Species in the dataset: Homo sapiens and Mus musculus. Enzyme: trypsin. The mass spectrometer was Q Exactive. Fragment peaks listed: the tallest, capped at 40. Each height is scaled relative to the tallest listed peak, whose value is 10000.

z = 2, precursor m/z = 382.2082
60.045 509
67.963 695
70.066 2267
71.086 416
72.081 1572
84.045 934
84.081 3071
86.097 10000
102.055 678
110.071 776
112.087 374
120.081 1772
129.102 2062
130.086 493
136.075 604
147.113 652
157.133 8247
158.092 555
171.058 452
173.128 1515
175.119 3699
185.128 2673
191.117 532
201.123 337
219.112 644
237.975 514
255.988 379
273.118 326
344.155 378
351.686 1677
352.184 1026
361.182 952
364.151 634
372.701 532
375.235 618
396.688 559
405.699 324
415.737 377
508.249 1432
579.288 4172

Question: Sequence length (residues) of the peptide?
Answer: The peptide is 7 residues long.

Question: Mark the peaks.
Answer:
- 86.097: imm L/I
- 112.087: imm R-17
- 120.081: imm F
- 157.133: a2
- 158.092: y1-17
- 175.119: y1
- 185.128: b2
- 191.117: int AF-28
- 219.112: int AF
- 273.118: y2-17
- 344.155: y3-17
- 361.182: y3
- 508.249: y4
- 579.288: y5

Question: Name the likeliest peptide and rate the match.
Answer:
1. AIAFADR [99%]

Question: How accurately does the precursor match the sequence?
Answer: Computed m/z 382.2085, giving -0.8 ppm error.

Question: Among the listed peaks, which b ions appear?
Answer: b2.

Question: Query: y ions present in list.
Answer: y1, y3, y4 and y5.

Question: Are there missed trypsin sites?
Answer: It has none.